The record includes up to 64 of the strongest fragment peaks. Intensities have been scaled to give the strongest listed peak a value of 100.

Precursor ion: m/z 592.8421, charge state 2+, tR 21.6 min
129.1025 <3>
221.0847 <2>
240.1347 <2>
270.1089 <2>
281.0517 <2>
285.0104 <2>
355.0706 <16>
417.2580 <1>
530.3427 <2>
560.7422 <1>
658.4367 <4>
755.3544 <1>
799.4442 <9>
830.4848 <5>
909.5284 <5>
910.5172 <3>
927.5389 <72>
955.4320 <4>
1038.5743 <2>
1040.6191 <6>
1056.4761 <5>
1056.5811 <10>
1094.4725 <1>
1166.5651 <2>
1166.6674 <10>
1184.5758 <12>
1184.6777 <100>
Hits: {"GSLPGDKIRNK": "99%"}
Molecular formula: C50H89N17O16
Monoisotopic mass: 1183.6673 Da
Precursor error: +2.0 ppm
Share of listed intensity explained: 73%
Protein match: Protein PRR14L (PRR14L, Q5THK1)
Residues: 865-875
Precursor neutral mass: 1183.670 Da
Stretches of unproven order: G1-S2, G5-D6, R9-N10
Peak assignments: 417.2580 -> y3; 530.3427 -> y4; 658.4367 -> y5; 830.4848 -> y7; 927.5389 -> y8; 1040.6191 -> y9; 1038.5743 -> b10; 129.1025 -> y1-H2O; 909.5284 -> y8-H2O; 910.5172 -> y8-NH3; 240.1347 -> b3-H2O; 1184.6777 -> precursor; 270.1089 -> internal PGD

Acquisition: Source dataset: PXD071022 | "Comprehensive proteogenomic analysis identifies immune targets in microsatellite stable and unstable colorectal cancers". The sample is from Homo sapiens. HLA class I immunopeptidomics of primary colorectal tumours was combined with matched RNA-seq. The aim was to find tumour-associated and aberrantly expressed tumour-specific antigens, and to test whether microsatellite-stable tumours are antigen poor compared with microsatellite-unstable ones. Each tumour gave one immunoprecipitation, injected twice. Experimental condition: material: primary tumor tissue (colon); clinical group: colorectal adenocarcinoma; extract: HLA class I peptides (W6/32 immunoprecipitation). The peptides were measured without protease digestion. Acquired on Orbitrap Ascend.